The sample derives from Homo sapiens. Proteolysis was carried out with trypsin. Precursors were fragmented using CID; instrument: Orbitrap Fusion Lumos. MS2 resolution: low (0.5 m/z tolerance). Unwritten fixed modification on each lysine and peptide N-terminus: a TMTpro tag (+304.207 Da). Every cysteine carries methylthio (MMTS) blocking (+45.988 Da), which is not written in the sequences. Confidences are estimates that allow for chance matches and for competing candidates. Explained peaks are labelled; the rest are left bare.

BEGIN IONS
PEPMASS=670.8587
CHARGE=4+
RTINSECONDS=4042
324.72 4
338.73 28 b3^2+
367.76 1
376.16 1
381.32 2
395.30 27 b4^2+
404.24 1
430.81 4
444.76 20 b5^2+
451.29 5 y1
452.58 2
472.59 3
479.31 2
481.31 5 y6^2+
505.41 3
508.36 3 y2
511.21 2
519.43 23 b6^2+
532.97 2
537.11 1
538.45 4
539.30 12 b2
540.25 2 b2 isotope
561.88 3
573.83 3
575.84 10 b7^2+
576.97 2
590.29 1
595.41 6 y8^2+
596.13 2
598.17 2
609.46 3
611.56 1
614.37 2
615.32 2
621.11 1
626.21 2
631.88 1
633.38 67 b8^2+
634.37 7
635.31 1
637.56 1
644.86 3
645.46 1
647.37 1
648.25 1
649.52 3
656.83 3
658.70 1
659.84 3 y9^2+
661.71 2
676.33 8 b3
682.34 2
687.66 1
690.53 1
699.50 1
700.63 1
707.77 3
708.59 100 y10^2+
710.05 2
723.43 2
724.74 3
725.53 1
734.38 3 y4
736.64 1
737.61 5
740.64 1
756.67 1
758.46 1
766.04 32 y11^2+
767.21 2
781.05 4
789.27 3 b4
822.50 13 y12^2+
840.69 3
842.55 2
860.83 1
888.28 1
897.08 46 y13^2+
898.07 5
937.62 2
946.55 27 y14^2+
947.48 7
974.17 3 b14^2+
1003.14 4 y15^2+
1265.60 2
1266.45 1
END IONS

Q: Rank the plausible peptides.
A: AYHLVCLDPELDRAPEGK
How sure: firm, 99%